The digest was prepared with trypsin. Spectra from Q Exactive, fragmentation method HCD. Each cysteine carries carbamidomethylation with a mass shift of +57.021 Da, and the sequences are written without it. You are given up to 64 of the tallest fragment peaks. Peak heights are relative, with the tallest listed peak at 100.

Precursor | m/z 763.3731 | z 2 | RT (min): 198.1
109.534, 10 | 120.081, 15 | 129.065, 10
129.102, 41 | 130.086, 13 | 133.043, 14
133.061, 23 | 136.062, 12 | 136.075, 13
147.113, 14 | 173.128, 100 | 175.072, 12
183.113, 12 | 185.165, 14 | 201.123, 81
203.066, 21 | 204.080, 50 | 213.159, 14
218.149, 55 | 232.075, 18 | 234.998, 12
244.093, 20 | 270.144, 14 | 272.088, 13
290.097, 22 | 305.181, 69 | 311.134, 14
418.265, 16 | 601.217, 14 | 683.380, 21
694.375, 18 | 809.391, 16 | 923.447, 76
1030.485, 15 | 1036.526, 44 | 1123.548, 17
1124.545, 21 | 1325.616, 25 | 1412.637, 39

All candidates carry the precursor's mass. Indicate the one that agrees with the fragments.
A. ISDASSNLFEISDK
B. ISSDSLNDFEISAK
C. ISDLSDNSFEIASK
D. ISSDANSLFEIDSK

Chosen: B (ISSDSLNDFEISAK).

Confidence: very high
Peak labels: 147.113 (y1+), 218.149 (y2+), 305.181 (y3+), 418.265 (y4+), 694.375 (y6+), 809.391 (y7+), 923.447 (y8+), 1036.526 (y9+), 1123.548 (y10+), 1325.616 (y12+), 1412.637 (y13+), 201.123 (b2+), 129.102 (y1-H2O+), 130.086 (y1-NH3+), 183.113 (b2-H2O+), 270.144 (b3-H2O+), 173.128 (a2+), 175.072 (internal SS), 203.066 (internal SD), 272.088 (internal SSD-H2O), 290.097 (internal SSD), 120.081 (F immonium), 1124.545 (y10+ 13C)